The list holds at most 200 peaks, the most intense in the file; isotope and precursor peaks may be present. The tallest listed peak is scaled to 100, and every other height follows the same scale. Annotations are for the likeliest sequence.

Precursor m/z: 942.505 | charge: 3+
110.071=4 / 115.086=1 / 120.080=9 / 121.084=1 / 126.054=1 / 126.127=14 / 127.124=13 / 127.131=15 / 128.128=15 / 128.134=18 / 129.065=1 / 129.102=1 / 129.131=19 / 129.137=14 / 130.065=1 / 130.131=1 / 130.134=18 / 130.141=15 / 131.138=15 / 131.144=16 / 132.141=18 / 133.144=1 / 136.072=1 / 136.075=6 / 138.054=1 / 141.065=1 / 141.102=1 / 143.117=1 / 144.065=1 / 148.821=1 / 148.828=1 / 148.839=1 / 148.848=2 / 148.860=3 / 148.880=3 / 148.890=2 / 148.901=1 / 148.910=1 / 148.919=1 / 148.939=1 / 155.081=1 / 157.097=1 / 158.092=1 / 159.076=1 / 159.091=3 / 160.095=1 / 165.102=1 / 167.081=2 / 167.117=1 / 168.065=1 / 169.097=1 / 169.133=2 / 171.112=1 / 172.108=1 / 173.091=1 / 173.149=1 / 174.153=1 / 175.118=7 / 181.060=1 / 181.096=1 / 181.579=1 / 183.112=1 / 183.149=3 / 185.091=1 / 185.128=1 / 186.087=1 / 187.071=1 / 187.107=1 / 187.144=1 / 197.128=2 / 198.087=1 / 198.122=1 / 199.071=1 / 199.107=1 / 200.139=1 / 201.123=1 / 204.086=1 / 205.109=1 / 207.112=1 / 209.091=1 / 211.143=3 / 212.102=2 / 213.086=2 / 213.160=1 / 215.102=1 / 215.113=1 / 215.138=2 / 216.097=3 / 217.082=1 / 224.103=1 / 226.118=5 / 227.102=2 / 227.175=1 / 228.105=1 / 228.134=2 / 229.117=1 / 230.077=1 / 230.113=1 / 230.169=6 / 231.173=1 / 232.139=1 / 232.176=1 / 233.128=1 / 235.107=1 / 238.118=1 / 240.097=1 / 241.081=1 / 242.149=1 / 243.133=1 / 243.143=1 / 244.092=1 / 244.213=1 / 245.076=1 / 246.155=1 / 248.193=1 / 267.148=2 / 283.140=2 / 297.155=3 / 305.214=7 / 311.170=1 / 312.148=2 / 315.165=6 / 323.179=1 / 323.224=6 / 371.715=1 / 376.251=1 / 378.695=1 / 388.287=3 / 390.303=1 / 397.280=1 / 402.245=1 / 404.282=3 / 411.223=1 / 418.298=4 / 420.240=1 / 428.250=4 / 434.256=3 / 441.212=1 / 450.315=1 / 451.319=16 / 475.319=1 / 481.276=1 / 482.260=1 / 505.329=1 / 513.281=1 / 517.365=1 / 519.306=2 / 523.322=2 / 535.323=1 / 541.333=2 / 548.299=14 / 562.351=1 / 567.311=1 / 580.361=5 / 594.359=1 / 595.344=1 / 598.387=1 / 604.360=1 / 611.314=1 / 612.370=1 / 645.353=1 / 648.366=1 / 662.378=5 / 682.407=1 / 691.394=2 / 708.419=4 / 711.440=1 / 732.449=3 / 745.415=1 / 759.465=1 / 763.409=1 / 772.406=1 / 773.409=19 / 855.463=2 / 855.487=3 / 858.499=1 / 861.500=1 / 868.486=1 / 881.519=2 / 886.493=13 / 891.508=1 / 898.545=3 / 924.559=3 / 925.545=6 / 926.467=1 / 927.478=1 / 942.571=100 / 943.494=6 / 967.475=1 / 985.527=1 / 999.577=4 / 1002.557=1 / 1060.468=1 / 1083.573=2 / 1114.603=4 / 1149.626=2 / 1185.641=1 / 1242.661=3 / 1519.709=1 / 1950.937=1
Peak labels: 451.319 y1+, 580.361 y2+, 708.419 y3+, 855.487 y4+, 428.250 y4++, 1002.557 y5+, 1149.626 y6+, 434.256 b1+, 548.299 b2+, 645.353 b3+, 773.409 b4+, 886.493 b5+, 999.577 b6+, 1114.603 b7+, 1185.641 b8+, 1242.661 b9+, 562.351 y2-H2O+, 691.394 y3-NH3+, 985.527 y5-NH3+, 868.486 b5-H2O+, 745.415 a4+, 858.499 a5+, 129.065 internal AG, 141.065 internal TG-H2O, 143.117 internal GI-CO, 159.076 internal TG, 171.112 internal GI, 187.071 internal DA, 187.144 internal IT-CO, 197.128 internal IT-H2O, 198.122 internal PQ-CO, 201.123 internal LD-CO, 212.102 internal NP, 215.138 internal IT, 226.118 internal PQ, 227.175 internal LL, 229.117 internal LD, 242.149 internal QL, 244.092 internal DAG, 567.311 internal PQLLD, 120.080 immonium F, 136.075 immonium Y, 305.214 tag ion, 126.127 reporter, 127.124 reporter, 127.131 reporter, 128.128 reporter, 128.134 reporter, 129.131 reporter, 129.137 reporter, 130.131 reporter, 130.134 reporter, 130.141 reporter, 131.138 reporter, 131.144 reporter, 132.141 reporter, 133.144 reporter, 121.084 immonium F 13C
Best candidate: (tmtpro)-ENPQLLDAGITGYFFFQEK(tmtpro) (prob. 99%)
Formula: C120[13C]14H199N25[15N]4O37
Backbone bonds with an ion: 15 of 18
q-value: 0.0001
Source protein: Protein O-glucosyltransferase 3 (Poglut3, G5E897)
Protein positions: 327-345
Species: Mus musculus

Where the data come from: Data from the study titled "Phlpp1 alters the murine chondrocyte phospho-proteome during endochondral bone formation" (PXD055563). This sample is of Mus musculus origin. Conditions of this sample: material: chondrocytes; extract: total protein (unenriched); fraction: 11. The protease used was trypsin. MS instrument: Orbitrap Fusion Lumos.